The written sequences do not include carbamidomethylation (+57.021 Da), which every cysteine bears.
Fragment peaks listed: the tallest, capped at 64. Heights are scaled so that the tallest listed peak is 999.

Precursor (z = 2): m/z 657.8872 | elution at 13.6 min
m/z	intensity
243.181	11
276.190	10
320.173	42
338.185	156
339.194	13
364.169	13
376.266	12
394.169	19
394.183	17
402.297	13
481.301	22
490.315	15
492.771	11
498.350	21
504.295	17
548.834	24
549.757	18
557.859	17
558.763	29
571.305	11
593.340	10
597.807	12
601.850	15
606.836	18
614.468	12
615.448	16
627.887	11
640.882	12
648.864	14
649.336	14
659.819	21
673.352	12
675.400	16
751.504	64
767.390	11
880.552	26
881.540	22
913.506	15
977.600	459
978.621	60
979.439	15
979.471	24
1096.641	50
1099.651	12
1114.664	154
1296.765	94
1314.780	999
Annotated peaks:
| m/z | ion |
|---|---|
| 320.173 | b3-H2O |
| 338.185 | b3 |
| 364.169 | int(HPE) |
| 498.350 | y4-NH3 |
| 548.834 | y9-H2O^2+ |
| 751.504 | y6 |
| 880.552 | y7 |
| 913.506 | b8 |
| 977.600 | y8 |
| 1096.641 | y9-H2O |
| 1114.664 | y9 |
| 1314.780 | precursor |
Interpretation: LSHPEHVLVKR (confident, 99%)
Modifications: none
Chemical formula: C59H99N19O15
Calculated mass: 1313.7568 Da
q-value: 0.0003
Species: Arabidopsis thaliana

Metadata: The biological material was derived from Arabidopsis thaliana. Recorded for this sample: material: seedlings; time: 10 days; extract: anti-GFP immunoprecipitation. Digest: trypsin. Mass spectrometer: timsTOF Pro. Fragmentation method: CID.